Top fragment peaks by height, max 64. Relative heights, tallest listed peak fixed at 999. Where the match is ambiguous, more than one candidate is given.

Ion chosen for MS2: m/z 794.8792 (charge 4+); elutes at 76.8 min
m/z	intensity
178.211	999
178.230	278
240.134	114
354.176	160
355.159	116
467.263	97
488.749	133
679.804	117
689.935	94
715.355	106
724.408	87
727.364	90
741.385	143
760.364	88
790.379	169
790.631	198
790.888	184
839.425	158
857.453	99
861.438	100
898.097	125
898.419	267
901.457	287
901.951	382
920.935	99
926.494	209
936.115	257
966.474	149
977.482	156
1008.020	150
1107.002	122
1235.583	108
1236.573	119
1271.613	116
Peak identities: 724.408: y6, 839.425: y7 +D, 488.749: y8(2+) +H, 1235.583: y10 +C[Carbamidomethyl]V, 901.457: y15(2+), 898.097: y22(3+), 715.355: y12-H2O(2+), 354.176: b2-H2O, 355.159: b2-NH3, 467.263: b3-H2O, 679.804: b10-NH3(2+), 790.379: prec-H2O(4+), 790.631: prec-NH3(4+), 790.888: prec-NH3(4+) iso1, 901.951: y15(2+) iso1
First choice: EK[GG]ISMFC[Carbamidomethyl]HVEPEQVIC[Carbamidomethyl]VHDVSSIYR
How sure: 0.90
Modified residues: a diglycine remnant of ubiquitin on K2, carbamidomethylation on C7 and carbamidomethylation on C16
Monoisotopic mass: 3175.4889 Da
Precursor error: -0.4 ppm
Intensity explained: 40%
Cleavages seen: 6 of 24
Protein: CTP synthase 1 (CTPS1, P17812)
Protein positions: 228-252
Observed mass: 3175.488 Da

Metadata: Sample: Homo sapiens. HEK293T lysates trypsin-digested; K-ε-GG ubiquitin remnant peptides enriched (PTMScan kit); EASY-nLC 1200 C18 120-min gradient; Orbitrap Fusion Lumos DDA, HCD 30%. Experimental condition: strain: HEK293T; material: cells; genotype: mysterin RING finger and RZ finger mutant (H4014N/H4509A) overexpression; extract: K-ε-GG ubiquitin remnant peptide enrichment. Proteolysis: trypsin. For these measurements the instrument was Orbitrap Fusion Lumos and fragmentation was done by HCD.